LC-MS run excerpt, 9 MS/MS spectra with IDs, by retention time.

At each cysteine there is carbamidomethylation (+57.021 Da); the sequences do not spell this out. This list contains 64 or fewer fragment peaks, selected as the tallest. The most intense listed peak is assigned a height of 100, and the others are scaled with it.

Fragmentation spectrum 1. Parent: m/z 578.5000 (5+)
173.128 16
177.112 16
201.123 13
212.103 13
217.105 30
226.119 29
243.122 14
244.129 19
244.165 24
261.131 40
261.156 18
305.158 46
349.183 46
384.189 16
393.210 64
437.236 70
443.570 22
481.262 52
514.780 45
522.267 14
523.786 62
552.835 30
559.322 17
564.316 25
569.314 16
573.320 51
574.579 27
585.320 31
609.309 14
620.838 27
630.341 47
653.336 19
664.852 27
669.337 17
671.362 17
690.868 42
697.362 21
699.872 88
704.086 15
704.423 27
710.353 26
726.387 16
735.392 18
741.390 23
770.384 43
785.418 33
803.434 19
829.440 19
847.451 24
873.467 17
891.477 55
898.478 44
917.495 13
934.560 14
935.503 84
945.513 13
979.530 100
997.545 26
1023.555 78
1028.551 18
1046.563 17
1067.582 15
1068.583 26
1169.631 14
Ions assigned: int. TV-CO = 173.13, int. TV = 201.12, b2-H2O = 226.12, b2 = 244.13, y2 = 261.16, b9-H2O++ = 514.78, y4 = 522.27, b9++ = 523.79, b10-H2O++ = 564.32, b10++ = 573.32, y10++ = 585.32, y11++ = 620.84, b11++ = 630.34, y5 = 669.34, y12++ = 671.36, y13-H2O++ = 690.87, y13++ = 699.87, b12++ = 710.35, y14-H2O++ = 726.39, y14++ = 735.39, y6 = 770.38, y7 = 898.48, b8 = 945.51, y8-H2O = 979.53, y8 = 997.55, b9-H2O = 1028.55, b9 = 1046.56, y9 = 1068.58, y10 = 1169.63
Peptide matches:
  DKFGRLDLTVNCAGTATAVKTFNFNK - 0.99

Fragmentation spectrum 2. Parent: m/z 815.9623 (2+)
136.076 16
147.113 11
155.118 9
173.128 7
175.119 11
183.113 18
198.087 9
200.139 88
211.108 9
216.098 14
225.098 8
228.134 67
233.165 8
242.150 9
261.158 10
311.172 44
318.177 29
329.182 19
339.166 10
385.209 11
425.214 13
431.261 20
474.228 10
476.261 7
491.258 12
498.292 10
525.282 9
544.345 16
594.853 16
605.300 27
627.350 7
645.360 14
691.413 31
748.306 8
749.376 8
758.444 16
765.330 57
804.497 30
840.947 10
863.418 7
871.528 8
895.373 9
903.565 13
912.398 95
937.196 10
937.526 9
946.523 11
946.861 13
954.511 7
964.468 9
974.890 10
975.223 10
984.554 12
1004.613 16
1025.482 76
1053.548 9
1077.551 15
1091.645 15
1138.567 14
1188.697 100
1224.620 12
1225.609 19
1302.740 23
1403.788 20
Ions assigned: y1 = 147.11, int. TN-H2O = 198.09, a2 = 200.14, b2-NH3 = 211.11, int. TN = 216.10, b2 = 228.13, y2 = 261.16, b3-H2O = 311.17, y3 = 318.18, b3 = 329.18, int. PSTV = 385.21, b4-H2O = 425.21, y4 = 431.26, int. PSTVI = 498.29, y5 = 544.35, y11++ = 594.85, int. PSTVIF = 645.36, y6 = 691.41, y7 = 804.50, y8 = 903.57, y9 = 1004.61, y10 = 1091.65, y11 = 1188.70, y12 = 1302.74, y13 = 1403.79
Peptide matches:
  NLTNPSTVIFLIGNK - 0.99

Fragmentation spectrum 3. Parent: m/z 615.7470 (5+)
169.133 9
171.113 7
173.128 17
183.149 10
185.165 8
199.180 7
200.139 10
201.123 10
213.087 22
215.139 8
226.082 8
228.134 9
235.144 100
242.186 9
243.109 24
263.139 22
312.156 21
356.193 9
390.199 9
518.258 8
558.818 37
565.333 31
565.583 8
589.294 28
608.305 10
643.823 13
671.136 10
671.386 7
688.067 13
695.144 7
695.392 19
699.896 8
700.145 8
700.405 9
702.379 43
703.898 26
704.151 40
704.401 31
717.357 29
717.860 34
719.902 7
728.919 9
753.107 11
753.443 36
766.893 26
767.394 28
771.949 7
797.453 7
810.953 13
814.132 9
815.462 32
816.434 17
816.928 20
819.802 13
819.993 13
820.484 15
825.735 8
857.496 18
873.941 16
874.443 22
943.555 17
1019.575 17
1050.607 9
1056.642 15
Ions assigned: a2 = 235.14, int. QGG = 243.11, b2 = 263.14, int. NQL = 356.19, y4 = 390.20, y5 = 518.26, y6 = 589.29, y20+++ = 700.41, y7 = 702.38, y8-H2O = 797.45, y8 = 815.46, y23+++ = 819.80, y15++ = 819.99, y24+++ = 857.50, y9 = 943.56, y10 = 1056.64
Peptide matches:
  YVNQLETKASSSKELNLLLKILAQGGEK - 0.90

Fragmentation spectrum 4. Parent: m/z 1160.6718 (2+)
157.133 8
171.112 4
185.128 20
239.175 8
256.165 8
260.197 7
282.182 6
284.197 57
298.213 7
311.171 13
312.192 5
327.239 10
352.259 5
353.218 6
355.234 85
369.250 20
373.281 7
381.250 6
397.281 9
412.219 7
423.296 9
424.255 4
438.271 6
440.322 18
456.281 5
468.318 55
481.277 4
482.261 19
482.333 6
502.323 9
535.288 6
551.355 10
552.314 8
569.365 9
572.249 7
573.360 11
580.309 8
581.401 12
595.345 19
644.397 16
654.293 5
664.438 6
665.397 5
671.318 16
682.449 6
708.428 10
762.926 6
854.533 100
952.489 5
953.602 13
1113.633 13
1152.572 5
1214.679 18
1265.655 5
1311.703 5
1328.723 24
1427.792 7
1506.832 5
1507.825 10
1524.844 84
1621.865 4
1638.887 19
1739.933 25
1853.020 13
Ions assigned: a2 = 157.13, int. VA = 171.11, b2 = 185.13, int. IAA = 256.17, y2 = 260.20, int. PIA = 282.18, b3 = 284.20, int. AII = 298.21, int. NPV = 311.17, a4 = 327.24, int. PIAA = 353.22, b4 = 355.23, y3 = 373.28, int. VPIA = 381.25, int. LVAI = 397.28, int. TNPV = 412.22, a5 = 440.32, b5 = 468.32, int. PIAAE = 482.26, y4 = 502.32, int. PVNTC = 572.25, y5 = 573.36, b6 = 581.40, int. PIAAEI = 595.35, y6 = 644.40, b7-H2O = 664.44, int. PVNTCV = 671.32, b7 = 682.45, y14++ = 762.93, y8 = 854.53, y9 = 953.60, y10 = 1113.63, y11 = 1214.68, y12-NH3 = 1311.70, y12 = 1328.72, y13 = 1427.79, y14-H2O = 1506.83, y14-NH3 = 1507.83, y14 = 1524.84, y15-NH3 = 1621.87, y15 = 1638.89, y16 = 1739.93, y17 = 1853.02
Peptide matches:
  ALVAIITNPVNTCVPIAAEILK - 0.99

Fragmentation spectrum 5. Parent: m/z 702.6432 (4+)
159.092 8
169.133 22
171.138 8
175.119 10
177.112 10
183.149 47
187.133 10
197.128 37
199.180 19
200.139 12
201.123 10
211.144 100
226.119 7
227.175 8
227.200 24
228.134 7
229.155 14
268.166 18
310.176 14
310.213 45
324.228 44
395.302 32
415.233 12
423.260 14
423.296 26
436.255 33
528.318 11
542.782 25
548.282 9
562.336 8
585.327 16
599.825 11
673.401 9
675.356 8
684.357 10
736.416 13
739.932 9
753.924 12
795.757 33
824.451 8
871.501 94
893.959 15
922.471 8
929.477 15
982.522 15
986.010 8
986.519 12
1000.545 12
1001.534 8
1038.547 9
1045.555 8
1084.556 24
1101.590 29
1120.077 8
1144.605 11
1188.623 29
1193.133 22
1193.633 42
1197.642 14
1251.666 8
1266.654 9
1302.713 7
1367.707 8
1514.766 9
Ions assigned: a2 = 169.13, int. PL-CO = 183.15, b2 = 197.13, int. LI-CO = 199.18, int. NL-CO = 200.14, int. LS = 201.12, int. PL = 211.14, int. LI = 227.18, int. NL = 228.13, int. IPG = 268.17, y2 = 310.18, b3 = 310.21, int. PLI = 324.23, a4 = 395.30, int. PGLF = 415.23, y3 = 423.26, b4 = 423.30, y7++ = 436.26, int. PGLFI = 528.32, y9-NH3++ = 542.78, int. PTHLL = 562.34, y5 = 673.40, b14++ = 753.92, y7 = 871.50, y15++ = 893.96, y16++ = 929.48, y17++ = 986.01, y17++ isotope = 986.52, y8 = 1000.55, y9-NH3 = 1084.56, y9 = 1101.59, y20++ = 1144.61, y10 = 1188.62
Peptide matches:
  VPLIPGLFIAHSFNLSTEPTHLLYK - 0.99

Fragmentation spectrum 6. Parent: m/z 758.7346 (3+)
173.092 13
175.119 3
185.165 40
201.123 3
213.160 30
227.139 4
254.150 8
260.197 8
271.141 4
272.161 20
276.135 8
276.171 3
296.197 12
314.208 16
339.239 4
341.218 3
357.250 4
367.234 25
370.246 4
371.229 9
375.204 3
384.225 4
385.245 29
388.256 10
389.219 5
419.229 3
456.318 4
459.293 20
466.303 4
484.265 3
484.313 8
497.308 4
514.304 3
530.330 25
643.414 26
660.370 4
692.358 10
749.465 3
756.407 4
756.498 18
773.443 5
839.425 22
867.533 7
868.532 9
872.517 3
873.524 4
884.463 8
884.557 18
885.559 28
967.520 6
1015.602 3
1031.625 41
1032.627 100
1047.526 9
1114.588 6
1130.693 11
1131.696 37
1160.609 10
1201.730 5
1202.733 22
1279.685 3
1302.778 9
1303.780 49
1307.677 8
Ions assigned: y1 = 175.12, y8++ = 484.27, y6 = 692.36, b6 = 756.41, y7 = 839.43, b7 = 884.46, y8 = 967.52, b8 = 1047.53, y9 = 1114.59, b9 = 1160.61, a10 = 1279.69, b10 = 1307.68
Peptide matches:
  [-17.0265]-QLFRLDQYLFKFSTSIER - 0.90
Another precursor seems to contribute: LVTAVFQILAAQLK (2+), giving b2 = 213.16, y2 = 260.20, b3 = 314.21, b4 = 385.25, y3 = 388.26, y4 = 459.29, b5 = 484.31, y5 = 530.33, y6 = 643.41, y7 = 756.50, y8 = 884.56, y9 = 1031.63, y10 = 1130.69, y11 = 1201.73, y12 = 1302.78

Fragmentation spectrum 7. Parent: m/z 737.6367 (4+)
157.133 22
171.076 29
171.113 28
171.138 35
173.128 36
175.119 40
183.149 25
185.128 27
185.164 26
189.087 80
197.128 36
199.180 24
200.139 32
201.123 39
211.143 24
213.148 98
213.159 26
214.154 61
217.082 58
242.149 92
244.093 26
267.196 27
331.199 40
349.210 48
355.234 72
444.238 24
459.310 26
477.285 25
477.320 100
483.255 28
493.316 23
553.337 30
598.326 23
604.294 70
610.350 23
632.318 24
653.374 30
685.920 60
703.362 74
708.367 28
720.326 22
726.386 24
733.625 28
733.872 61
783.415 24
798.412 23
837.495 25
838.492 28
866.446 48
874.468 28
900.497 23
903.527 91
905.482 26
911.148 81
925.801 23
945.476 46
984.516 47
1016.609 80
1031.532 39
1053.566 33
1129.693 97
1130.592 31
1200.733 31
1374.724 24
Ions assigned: a2 = 189.09, b2 = 217.08, b9-NH3++ = 483.26, y5 = 604.29, y16+++ = 632.32, int. PSRLQA = 653.37, y6 = 703.36, b7 = 798.41, y15++ = 874.47, y24+++ = 911.15, y9 = 1031.53, b10 = 1053.57, y10 = 1130.59
Peptide matches:
  SEPSRLQALAM[+15.9949]QFVDKVTNLVDVNEK - 0.90

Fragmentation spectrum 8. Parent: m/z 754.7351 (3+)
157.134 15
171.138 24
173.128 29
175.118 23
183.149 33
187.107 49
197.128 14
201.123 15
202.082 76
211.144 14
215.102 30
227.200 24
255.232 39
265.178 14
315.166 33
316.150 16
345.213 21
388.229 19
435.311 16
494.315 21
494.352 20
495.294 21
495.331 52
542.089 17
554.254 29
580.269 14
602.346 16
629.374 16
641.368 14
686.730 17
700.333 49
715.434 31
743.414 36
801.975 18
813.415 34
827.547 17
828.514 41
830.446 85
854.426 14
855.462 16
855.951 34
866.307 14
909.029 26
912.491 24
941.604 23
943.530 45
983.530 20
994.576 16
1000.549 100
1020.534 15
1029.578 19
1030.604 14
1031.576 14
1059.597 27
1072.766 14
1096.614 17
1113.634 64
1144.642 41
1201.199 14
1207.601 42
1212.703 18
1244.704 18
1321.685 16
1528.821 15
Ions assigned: y1 = 175.12, b2 = 202.08, b3 = 315.17, int. LDS = 316.15, y3 = 388.23, y5 = 629.37, y6 = 743.41, y7-NH3 = 813.42, y7 = 830.45, y8 = 943.53, y9-NH3 = 983.53, y9 = 1000.55, y10-NH3 = 1096.61, y10 = 1113.63, y11 = 1212.70
Peptide matches:
  SNILDSICFVLGISNLQNVR - 0.99

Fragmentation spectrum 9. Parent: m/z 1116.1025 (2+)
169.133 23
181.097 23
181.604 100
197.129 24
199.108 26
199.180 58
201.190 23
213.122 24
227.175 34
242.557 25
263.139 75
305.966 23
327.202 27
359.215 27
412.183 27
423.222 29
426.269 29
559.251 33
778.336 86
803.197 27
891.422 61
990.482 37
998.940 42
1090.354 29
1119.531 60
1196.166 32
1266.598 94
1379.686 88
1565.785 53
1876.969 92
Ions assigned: int. PT-H2O = 181.10, int. PT = 199.11, a2 = 199.18, b2 = 227.18, y6 = 778.34, y7 = 891.42, y8 = 990.48, y9 = 1119.53, y10 = 1266.60, y11 = 1379.69, y13 = 1565.79, y16 = 1876.97
Peptide matches:
  LLQPTLSVLFEVICQDDLK - 0.99

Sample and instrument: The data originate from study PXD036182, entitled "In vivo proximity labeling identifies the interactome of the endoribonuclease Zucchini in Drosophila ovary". Sample: Drosophila melanogaster. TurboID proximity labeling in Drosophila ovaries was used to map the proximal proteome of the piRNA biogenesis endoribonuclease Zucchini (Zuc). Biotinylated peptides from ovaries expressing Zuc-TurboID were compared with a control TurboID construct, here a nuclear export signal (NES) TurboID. Recorded for this sample: material: ovary; genotype: transgenic Zucchini-TurboID; treatment: bait: Zucchini-TurboID; extract: streptavidin-enriched biotinylated peptides. The proteins had been digested by trypsin. The measurements used Orbitrap Eclipse as the mass spectrometer and HCD for fragmentation.